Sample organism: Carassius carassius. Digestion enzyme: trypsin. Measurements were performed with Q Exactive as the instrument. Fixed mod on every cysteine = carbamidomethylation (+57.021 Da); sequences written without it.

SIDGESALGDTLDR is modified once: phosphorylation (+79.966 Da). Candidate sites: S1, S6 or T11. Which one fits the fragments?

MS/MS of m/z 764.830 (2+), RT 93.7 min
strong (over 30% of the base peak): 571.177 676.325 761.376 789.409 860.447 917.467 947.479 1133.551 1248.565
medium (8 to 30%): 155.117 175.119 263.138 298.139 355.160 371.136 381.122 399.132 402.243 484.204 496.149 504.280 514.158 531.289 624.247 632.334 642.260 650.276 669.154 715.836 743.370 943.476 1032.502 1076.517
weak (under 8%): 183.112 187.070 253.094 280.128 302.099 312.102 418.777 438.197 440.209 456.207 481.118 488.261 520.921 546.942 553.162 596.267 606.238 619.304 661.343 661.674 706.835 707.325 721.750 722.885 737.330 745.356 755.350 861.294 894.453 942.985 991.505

For y9 at 947.479, y11 at 1133.551 and y12 at 1248.565, S1 gives a match and placement on S6 gives none. Ion evidence (y6 at 676.325, y7 at 789.409 and y9 at 947.479) fits S1, not T11. S(+79.97)IDGESALGDTLDR, with S1 as the site.

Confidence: very strong, 99%
Fragment annotation:
175.119	y1
504.280	y4
619.304	y5
676.325	y6
789.409	y7
860.447	y8
947.479	y9
1076.517	y10
1133.551	y11
1248.565	y12
183.112	b2-H3PO4
298.139	b3-H3PO4
355.160	b4-H3PO4
484.204	b5-H3PO4
755.350	b8-H3PO4
253.094	a2
715.836	precursor-H3PO4++
187.070	int(GE)
302.099	int(DGE)